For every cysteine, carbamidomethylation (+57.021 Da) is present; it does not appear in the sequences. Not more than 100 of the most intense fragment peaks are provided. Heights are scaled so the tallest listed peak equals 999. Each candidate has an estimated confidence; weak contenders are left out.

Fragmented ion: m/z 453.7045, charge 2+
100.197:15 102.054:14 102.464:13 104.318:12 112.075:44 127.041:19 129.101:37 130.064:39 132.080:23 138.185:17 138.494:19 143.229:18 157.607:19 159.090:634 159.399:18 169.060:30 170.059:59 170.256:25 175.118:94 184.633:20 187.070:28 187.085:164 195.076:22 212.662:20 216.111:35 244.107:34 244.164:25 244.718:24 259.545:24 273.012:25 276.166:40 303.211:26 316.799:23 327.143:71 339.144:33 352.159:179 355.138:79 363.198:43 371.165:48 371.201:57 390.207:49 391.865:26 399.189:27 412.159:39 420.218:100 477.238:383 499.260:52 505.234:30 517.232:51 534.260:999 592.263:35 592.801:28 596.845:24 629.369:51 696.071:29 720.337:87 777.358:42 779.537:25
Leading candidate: EGWGGGSTR, 0.99
Modifications: none
Matched intensity: 69%
Cleavages seen: 8 of 8
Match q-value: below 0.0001
Protein: Myosin IF (Myo1f, Q8CG29)
Protein positions: 882-890
Stretches of unproven order: none
Identified fragments: 534.260 -> y6 | 159.090 -> imm. W | 477.238 -> y5 | 352.159 -> y7-NH3++ | 420.218 -> y4 | 175.118 -> y1 | 720.337 -> y7 | 355.138 -> b3-H2O | 517.232 -> y6-NH3 | 363.198 -> y3 | 777.358 -> y8 | 276.166 -> y2 | 412.159 -> b4-H2O | 216.111 -> internal-GW-CO | 244.107 -> internal-GW | 169.060 -> b2-H2O | 187.070 -> b2 | 102.054 -> a1

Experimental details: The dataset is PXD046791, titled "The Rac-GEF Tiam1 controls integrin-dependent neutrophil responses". Species sampled: Mus musculus. The study asks how the Rac-GEF Tiam1 controls neutrophil adhesion, migration and effector responses. Proteins binding nucleotide-free GST-Rac1-G15A were pulled down from fMLP-stimulated wild type and Tiam1 knockout mouse neutrophils and identified by mass spectrometry. Experimental condition: material: neutrophils; treatment: fMLP; bait GST-Rac1-G15A; extract: GST-Rac1-G15A pull-down, high-pH reversed-phase fractions. Digest: trypsin. Instrument: Orbitrap Fusion Lumos; fragmentation: HCD.